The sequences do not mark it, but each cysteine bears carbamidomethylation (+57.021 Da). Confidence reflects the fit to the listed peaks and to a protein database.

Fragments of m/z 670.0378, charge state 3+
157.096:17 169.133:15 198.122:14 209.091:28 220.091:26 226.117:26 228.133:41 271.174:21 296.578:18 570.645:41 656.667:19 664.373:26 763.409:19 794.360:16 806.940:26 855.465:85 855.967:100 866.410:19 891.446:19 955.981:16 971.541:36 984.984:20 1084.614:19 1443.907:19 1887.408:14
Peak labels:
157.096 → b2
226.117 → internal APG
228.133 → b3
271.174 → y2-NH3
664.373 → y6
806.940 → y16++
855.465 → y17++
855.967 → y17++ isotope
971.541 → y9
1084.614 → y10
Top candidate: VGAAPGAESALIGHLYAAALR
How sure: 0.90
Alternative assignments: none
Modifications: none; Molecular formula: C90H146N26O26; Theoretical neutral mass: 2007.0902 Da; Intensity explained: 57%; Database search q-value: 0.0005; Source protein: Substrate-binding region of ABC-type glycine betaine transport system (lpqZ, I7GDF8); Measured neutral mass: 2007.092 Da; Order not shown by the fragments: V1-G2, G6-L11, G13-L15, Y16-R21

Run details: The sample was taken from Mycolicibacterium smegmatis. Sample details: material: cells; genotype: CarD-FLAG; treatment: anhydrotetracycline induction; dose: 1 ng/mL anhydrotetracycline; time: stationary phase (24 h); medium: Middlebrook 7H9 with 0.2% glycerol and 0.05% Tween 80; extract: anti-FLAG immunoprecipitation eluate. The proteins underwent trypsin digestion. Which instrument and fragmentation? Orbitrap Fusion Lumos and HCD.